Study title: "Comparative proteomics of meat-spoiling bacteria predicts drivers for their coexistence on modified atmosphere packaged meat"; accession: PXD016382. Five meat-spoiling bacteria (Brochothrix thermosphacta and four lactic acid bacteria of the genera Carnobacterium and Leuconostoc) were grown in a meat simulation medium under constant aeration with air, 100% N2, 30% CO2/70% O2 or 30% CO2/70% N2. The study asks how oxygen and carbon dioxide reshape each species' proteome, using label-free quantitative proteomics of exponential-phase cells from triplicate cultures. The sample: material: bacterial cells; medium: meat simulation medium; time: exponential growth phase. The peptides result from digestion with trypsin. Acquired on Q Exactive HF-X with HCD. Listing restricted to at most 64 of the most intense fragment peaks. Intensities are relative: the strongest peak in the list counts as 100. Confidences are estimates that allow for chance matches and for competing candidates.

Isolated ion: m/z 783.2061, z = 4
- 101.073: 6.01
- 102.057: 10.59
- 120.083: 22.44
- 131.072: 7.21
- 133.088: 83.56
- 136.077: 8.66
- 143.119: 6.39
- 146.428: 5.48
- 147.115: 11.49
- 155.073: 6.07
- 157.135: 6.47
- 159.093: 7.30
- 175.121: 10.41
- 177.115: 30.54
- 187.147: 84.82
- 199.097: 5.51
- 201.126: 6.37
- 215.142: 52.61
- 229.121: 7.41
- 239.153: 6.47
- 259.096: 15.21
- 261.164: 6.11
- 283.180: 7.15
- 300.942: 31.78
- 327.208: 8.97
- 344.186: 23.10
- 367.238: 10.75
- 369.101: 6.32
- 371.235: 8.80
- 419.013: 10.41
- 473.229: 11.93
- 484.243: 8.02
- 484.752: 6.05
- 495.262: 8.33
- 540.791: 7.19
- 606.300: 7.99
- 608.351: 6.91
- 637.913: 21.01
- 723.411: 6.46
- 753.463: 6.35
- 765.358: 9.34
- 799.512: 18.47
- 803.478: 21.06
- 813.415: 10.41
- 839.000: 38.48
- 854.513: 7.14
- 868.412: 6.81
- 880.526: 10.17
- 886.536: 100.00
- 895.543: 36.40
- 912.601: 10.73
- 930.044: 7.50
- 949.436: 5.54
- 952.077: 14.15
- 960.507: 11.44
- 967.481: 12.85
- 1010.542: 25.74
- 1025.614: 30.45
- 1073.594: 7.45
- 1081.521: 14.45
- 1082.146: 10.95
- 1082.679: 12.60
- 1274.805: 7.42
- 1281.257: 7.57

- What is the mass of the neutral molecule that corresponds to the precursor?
  Take the m/z, subtract 1.00728, multiply what remains by 4, and you get 3128.795 Da.

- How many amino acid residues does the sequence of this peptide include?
  28 residues.

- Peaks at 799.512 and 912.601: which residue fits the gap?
  A residue mass of 113.084, that of leucine or isoleucine (L/I), matches the observed gap of 113.089.

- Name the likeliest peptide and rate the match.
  {"TLEEPPSNVIFILATTEPHKLPLTIISR": 0.99}

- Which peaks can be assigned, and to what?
  102.06 imm. E
120.08 imm. F
175.12 y1+
187.15 a2+
201.13 int(IS)
215.14 b2+
259.10 int(EE)
261.16 int(IF)
327.21 int(NVI)
344.19 b3+
473.23 b4+
495.26 int(PPSNV)
608.35 int(PPSNVI)
637.91 y11++
799.51 y7+
803.48 y14++
839.00 y15++
868.41 b8+
886.54 y16-H2O++
895.54 y16++
912.60 y8+
952.08 y17++
967.48 b9+
1025.61 y18++
1082.15 y19++
1274.81 y11+

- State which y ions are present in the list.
  y1, y7, y8, y11, y14, y15, y16, y17, y18 and y19.

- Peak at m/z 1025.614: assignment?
  m/z 1025.614 represents y18++, namely the last 18 residues (FILATTEPHKLPLTIISR), charge 2+.

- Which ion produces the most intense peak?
  At m/z 886.536 the ion is y16-H2O++, which denotes the last 16 residues (LATTEPHKLPLTIISR), charge 2+ after loss of water.